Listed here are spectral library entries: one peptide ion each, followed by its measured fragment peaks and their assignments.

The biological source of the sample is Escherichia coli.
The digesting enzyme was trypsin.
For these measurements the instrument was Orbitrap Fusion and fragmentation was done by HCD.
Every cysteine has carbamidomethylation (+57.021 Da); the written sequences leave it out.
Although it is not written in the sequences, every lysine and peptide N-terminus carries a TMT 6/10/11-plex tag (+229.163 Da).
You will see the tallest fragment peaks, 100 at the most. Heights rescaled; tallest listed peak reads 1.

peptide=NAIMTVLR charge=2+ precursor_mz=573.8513
(110.071 : 0.018)
(112.087 : 0.013) imm R-NH3
(116.071 : 0.016)
(120.081 : 0.019)
(136.076 : 0.023)
(156.113 : 0.031)
(158.092 : 0.051) y1-NH3+
(173.128 : 0.015) TV-CO internal
(175.119 : 0.332) y1+
(176.166 : 0.037)
(181.612 : 0.019)
(185.165 : 0.011) VL-CO internal
(186.087 : 0.018)
(188.166 : 0.039)
(201.123 : 0.016) TV internal
(213.160 : 0.012) VL internal
(215.085 : 0.019)
(230.176 : 0.239)
(247.203 : 0.010)
(248.187 : 0.023)
(257.124 : 0.022)
(258.145 : 0.011)
(264.674 : 0.013)
(271.176 : 0.098) y2-NH3+
(282.145 : 0.019)
(288.203 : 0.030) y2+
(314.153 : 0.013)
(316.224 : 0.038) a1+
(330.194 : 0.013)
(342.213 : 0.010)
(344.219 : 0.102) b1+
(370.208 : 0.013)
(370.245 : 0.022) y3-NH3+
(371.713 : 0.066)
(376.282 : 0.107)
(380.718 : 0.042)
(386.266 : 0.021)
(387.262 : 0.035) a2+
(407.250 : 0.021)
(415.257 : 0.150) b2+
(421.247 : 0.027)
(447.319 : 0.016)
(477.330 : 0.022)
(487.313 : 0.017)
(488.319 : 0.036) y4+
(489.312 : 0.029)
(500.345 : 0.023) a3+
(504.341 : 0.039)
(509.318 : 0.013)
(509.820 : 0.022)
(522.340 : 0.010)
(522.842 : 0.021)
(528.340 : 0.208) b3+
(551.837 : 0.081)
(552.365 : 0.010)
(562.345 : 0.011)
(564.361 : 0.012)
(564.845 : 0.055) prec-H2O++
(565.337 : 0.103) prec-NH3++
(565.861 : 0.011)
(566.362 : 0.024)
(600.371 : 0.017)
(600.872 : 0.033)
(602.334 : 0.011) y5-NH3+
(609.376 : 0.031)
(609.878 : 0.079)
(617.424 : 0.027)
(619.359 : 0.061) y5+
(657.415 : 0.016)
(659.381 : 0.184) b4+
(666.420 : 0.018)
(668.884 : 0.011)
(673.341 : 0.013)
(683.354 : 0.012)
(716.402 : 0.033)
(732.441 : 0.081) y6+
(742.418 : 0.120) b5-H2O+
(760.428 : 0.295) b5+
(779.365 : 0.010)
(803.480 : 0.101) y7+
(815.470 : 0.021)
(831.502 : 0.035) a6+
(841.485 : 0.082) b6-H2O+
(859.496 : 0.161) b6+
(900.497 : 0.016)
(917.522 : 0.107)
(934.452 : 0.025)
(944.534 : 0.033)
(970.550 : 0.027)
(971.534 : 0.062)
(972.579 : 0.052) b7+
(988.559 : 1.000)
(990.587 : 0.014)
(1016.555 : 0.019)
Estimated confidence: firm, 99%

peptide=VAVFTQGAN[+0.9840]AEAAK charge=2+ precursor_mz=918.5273
(119.445 : 0.034)
(133.477 : 0.035)
(148.690 : 0.041)
(148.699 : 0.036)
(148.704 : 0.040)
(148.713 : 0.049)
(148.717 : 0.046)
(148.722 : 0.055)
(148.726 : 0.038)
(148.731 : 0.062)
(148.736 : 0.046)
(148.740 : 0.064)
(148.745 : 0.071)
(148.749 : 0.077)
(148.754 : 0.086)
(148.759 : 0.063)
(148.763 : 0.133)
(148.768 : 0.074)
(148.772 : 0.133)
(148.777 : 0.169)
(148.781 : 0.258)
(148.787 : 0.369)
(148.791 : 0.284)
(148.796 : 0.752)
(148.801 : 1.000)
(148.806 : 0.518)
(148.811 : 0.315)
(148.816 : 0.379)
(148.820 : 0.190)
(148.825 : 0.208)
(148.830 : 0.089)
(148.834 : 0.107)
(148.839 : 0.114)
(148.843 : 0.085)
(148.848 : 0.104)
(148.853 : 0.053)
(148.857 : 0.083)
(148.862 : 0.057)
(148.866 : 0.070)
(148.871 : 0.041)
(148.876 : 0.053)
(148.880 : 0.067)
(148.889 : 0.044)
(148.898 : 0.041)
(148.903 : 0.036)
(148.908 : 0.035)
(148.912 : 0.039)
(148.930 : 0.053)
(148.953 : 0.034)
(149.004 : 0.036)
(154.075 : 0.036)
(176.166 : 0.101)
(181.602 : 0.057)
(181.606 : 0.218)
(181.613 : 0.099)
(181.620 : 0.052)
(181.627 : 0.037)
(188.166 : 0.093)
(230.176 : 0.923)
(248.186 : 0.040)
(301.249 : 0.328) a1+
(329.244 : 0.450) b1+
(372.286 : 0.143) a2+
(376.281 : 0.314) y1+
(400.281 : 0.767) b2+
(447.318 : 0.191) y2+
(471.355 : 0.103) a3+
(499.350 : 0.586) b3+
(518.356 : 0.233) y3+
(618.422 : 0.050) a4+
(629.387 : 0.056) y4-H2O+
(646.418 : 0.338) b4+
(647.393 : 0.051) y4+
(703.438 : 0.038)
(718.435 : 0.457) y5+
(747.464 : 0.137) b5+
(764.490 : 0.044)
(833.462 : 0.212) y6+
(857.510 : 0.046) b6-H2O+
(862.181 : 0.036)
(875.525 : 0.090) b6+
(910.014 : 0.062) prec-NH3++
(932.545 : 0.102) b7+
(960.542 : 0.055)
(961.525 : 0.119) y8+
(1003.578 : 0.103) b8+
(1003.654 : 0.045)
(1064.978 : 0.042)
(1071.564 : 0.061) y9-H2O+
(1072.554 : 0.043) y9-NH3+
(1089.583 : 0.038) y9+
(1118.611 : 0.134) b9+
(1190.631 : 0.145) y10+
(1318.698 : 0.037) b11+
(1337.699 : 0.145) y11+
(1364.194 : 0.035)
(1507.805 : 0.103) y13+
(1606.880 : 0.042)
(1628.493 : 0.038)
(1677.910 : 0.287)
Estimated confidence: firm, 99%

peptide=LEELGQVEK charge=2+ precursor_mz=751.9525
(110.071 : 0.018)
(120.081 : 0.025)
(136.075 : 0.018)
(149.417 : 0.026)
(149.421 : 0.012)
(159.139 : 0.047)
(175.118 : 0.066)
(176.165 : 0.090)
(181.247 : 0.014)
(181.253 : 0.015)
(181.605 : 0.034)
(181.612 : 0.056)
(186.087 : 0.012) GQ internal
(187.986 : 0.013)
(188.165 : 0.053)
(197.128 : 0.022)
(199.180 : 0.027)
(226.118 : 0.016)
(229.173 : 0.014)
(230.176 : 0.691)
(243.134 : 0.011) EL internal
(248.187 : 0.023)
(262.118 : 0.013)
(273.218 : 0.020)
(299.171 : 0.011) LGQ internal
(301.213 : 0.043)
(313.250 : 0.014)
(315.265 : 0.122) a1+
(329.181 : 0.018)
(330.276 : 0.012)
(343.260 : 0.190) b1+
(347.192 : 0.015)
(358.234 : 0.015)
(376.281 : 0.267) y1+
(386.265 : 0.016)
(400.281 : 0.027)
(428.215 : 0.014) ELGQ internal
(433.303 : 0.015)
(437.212 : 0.018)
(443.212 : 0.013)
(444.307 : 0.056) a2+
(464.808 : 0.026)
(467.297 : 0.011)
(472.277 : 0.012)
(472.302 : 0.196) b2+
(484.323 : 0.157)
(487.314 : 0.013) y2-H2O+
(505.324 : 0.195) y2+
(531.323 : 0.014)
(563.367 : 0.024)
(567.836 : 0.014)
(568.340 : 0.015)
(572.330 : 0.017)
(573.350 : 0.094) a3+
(577.363 : 0.049)
(597.856 : 0.011)
(599.351 : 0.014)
(601.345 : 0.315) b3+
(604.392 : 0.126) y3+
(619.908 : 0.030)
(631.340 : 0.035)
(633.905 : 0.024)
(672.885 : 0.017)
(686.433 : 0.064) a4+
(691.352 : 0.015)
(702.858 : 0.014)
(714.429 : 0.142) b4+
(716.446 : 0.011)
(732.450 : 0.054) y4+
(742.945 : 0.101) prec-H2O++
(770.477 : 0.041)
(771.451 : 0.111) b5+
(788.476 : 0.047)
(789.471 : 0.241) y5+
(871.514 : 0.067) a6+
(873.465 : 0.020)
(885.538 : 0.011) y6-NH3+
(899.507 : 0.221) b6+
(902.555 : 0.144) y6+
(905.447 : 0.019)
(970.581 : 0.017) a7+
(998.576 : 0.116) b7+
(1002.508 : 0.018)
(1013.587 : 0.019) y7-H2O+
(1020.473 : 0.056)
(1031.597 : 0.111) y7+
(1066.483 : 0.019)
(1099.619 : 0.016)
(1115.592 : 0.013)
(1127.618 : 0.123) b8+
(1142.628 : 0.024) y8-H2O+
(1145.629 : 0.050)
(1160.639 : 0.135) y8+
(1186.626 : 0.025)
(1273.722 : 0.102)
(1315.730 : 0.011)
(1326.750 : 0.059)
(1327.737 : 0.098)
(1344.761 : 1.000)
(1345.654 : 0.037)
Estimated confidence: firm, 99%

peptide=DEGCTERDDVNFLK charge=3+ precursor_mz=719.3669
(120.080 : 0.030) imm F
(159.139 : 0.056)
(175.118 : 0.029)
(176.166 : 0.070)
(181.607 : 0.035)
(188.166 : 0.062)
(218.149 : 0.077)
(230.176 : 0.416)
(248.187 : 0.055)
(273.218 : 0.031)
(331.224 : 0.037)
(331.234 : 0.024)
(342.166 : 0.023)
(345.203 : 0.155) b1+
(359.219 : 0.116)
(370.135 : 0.031)
(376.281 : 0.333) y1+
(402.261 : 0.026)
(430.256 : 0.088)
(446.251 : 0.040) a2+
(474.246 : 0.084) b2+
(488.266 : 0.033)
(489.366 : 0.146) y2+
(523.350 : 0.089)
(531.267 : 0.044) b3+
(539.248 : 0.044) b7++
(548.254 : 0.044)
(560.769 : 0.024)
(561.296 : 0.083)
(591.313 : 0.052)
(596.761 : 0.095) b8++
(605.769 : 0.024)
(618.282 : 0.052)
(618.353 : 0.055) y8++
(618.784 : 0.056)
(618.855 : 0.060) y8++ M+1
(636.434 : 0.096) y3+
(654.275 : 0.304) b9++
(662.344 : 0.058)
(663.302 : 0.026) a4+
(690.339 : 0.214)
(691.297 : 0.088) b4+
(705.024 : 0.090)
(710.886 : 0.038)
(713.695 : 0.096) prec-NH3+++
(733.451 : 0.029) y4-NH3+
(749.445 : 0.283)
(750.476 : 0.101) y4+
(760.830 : 0.069) b11++
(761.332 : 0.121) b11++ M+1
(761.444 : 0.022)
(774.335 : 0.022) b5-H2O+
(792.345 : 0.063) b5+
(820.367 : 0.062)
(820.868 : 0.099)
(834.366 : 0.058) b12++
(834.866 : 0.081) b12++ M+1
(841.924 : 0.046) y12++
(842.426 : 0.093)
(849.545 : 0.130) y5+
(877.411 : 0.042)
(878.488 : 0.044)
(890.905 : 0.022) b13++
(891.408 : 0.079)
(899.914 : 0.033)
(900.413 : 0.072)
(906.446 : 0.057) y13++
(906.947 : 0.156)
(916.433 : 0.047)
(921.388 : 0.066) b6+
(954.474 : 0.028)
(955.948 : 0.022)
(963.346 : 0.023)
(963.959 : 0.034)
(964.461 : 0.071)
(964.573 : 0.040) y6+
(977.968 : 0.024)
(982.461 : 0.022)
(990.469 : 0.022)
(990.971 : 0.120)
(991.466 : 0.187)
(999.477 : 0.320)
(999.979 : 1.000)
(1009.527 : 0.043)
(1013.974 : 0.027)
(1063.503 : 0.028)
(1079.598 : 0.028) y7+
(1080.566 : 0.069)
(1149.410 : 0.044)
(1209.605 : 0.034)
(1262.634 : 0.035)
(1280.644 : 0.378)
(1290.518 : 0.054) b9-NH3+
(1291.518 : 0.057) b9-NH3+ M+1
(1308.547 : 0.023)
(1654.752 : 0.041)
(1769.780 : 0.024)
(1822.795 : 0.028)
(1839.814 : 0.039)
(1840.818 : 0.113)
Estimated confidence: firm, 99%

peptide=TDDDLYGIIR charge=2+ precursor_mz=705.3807
(110.071 : 0.088)
(116.070 : 0.043)
(120.081 : 0.081)
(136.075 : 0.266) imm Y
(143.118 : 0.054)
(147.113 : 0.089)
(156.113 : 0.051)
(158.092 : 0.087) y1-NH3+
(159.139 : 0.065)
(175.119 : 0.539) y1+
(176.166 : 0.153)
(181.251 : 0.057)
(181.607 : 0.259)
(188.166 : 0.078)
(228.134 : 0.045)
(230.176 : 0.740)
(248.187 : 0.126)
(260.196 : 0.081)
(271.176 : 0.203) y2-NH3+
(288.203 : 0.097) y2+
(303.228 : 0.050) a1+
(317.208 : 0.042)
(325.187 : 0.043)
(331.224 : 0.094) b1+
(344.219 : 0.054)
(345.203 : 0.104)
(376.282 : 0.292)
(432.235 : 0.051)
(444.272 : 0.062)
(446.251 : 0.169) b2+
(457.263 : 0.049)
(457.597 : 0.060)
(457.929 : 0.050)
(458.308 : 0.066) y4+
(463.264 : 0.054)
(463.599 : 0.069)
(473.334 : 0.078)
(489.947 : 0.043)
(495.950 : 0.043)
(531.303 : 0.098)
(561.278 : 0.219) b3+
(571.325 : 0.059)
(616.393 : 0.099)
(620.403 : 0.144)
(621.371 : 0.047) y5+
(644.387 : 0.084)
(648.313 : 0.054)
(650.878 : 0.056)
(658.451 : 0.043)
(664.372 : 0.068)
(664.874 : 0.100)
(673.412 : 0.321)
(673.913 : 0.635)
(676.304 : 0.507) b4+
(680.394 : 0.048)
(685.390 : 0.083)
(685.890 : 0.090)
(694.393 : 0.131)
(696.375 : 0.102) prec-H2O++
(703.440 : 0.081)
(714.408 : 0.067)
(734.455 : 0.489) y6+
(743.424 : 0.044)
(749.925 : 0.065)
(751.455 : 0.071)
(785.968 : 0.041)
(789.388 : 0.343) b5+
(799.461 : 0.048)
(799.964 : 0.075)
(808.342 : 0.058)
(834.386 : 0.055)
(835.392 : 0.094)
(836.393 : 0.108)
(849.482 : 0.301) y7+
(856.483 : 0.212)
(856.984 : 0.281)
(879.381 : 0.148)
(903.551 : 0.042)
(906.430 : 0.103)
(908.434 : 0.131)
(924.456 : 0.043) a6+
(952.450 : 0.107) b6+
(953.510 : 0.050)
(964.509 : 0.229) y8+
(978.515 : 0.079)
(992.463 : 0.078)
(1009.472 : 0.438) b7+
(1019.513 : 0.049)
(1020.517 : 0.069)
(1079.535 : 0.098) y9+
(1094.560 : 0.067) a8+
(1122.557 : 0.176) b8+
(1149.554 : 0.074)
(1150.560 : 0.118)
(1180.582 : 0.106)
(1187.684 : 0.045)
(1188.686 : 0.184)
(1233.610 : 0.068)
(1234.596 : 0.131)
(1251.622 : 1.000)
Estimated confidence: firm, 99%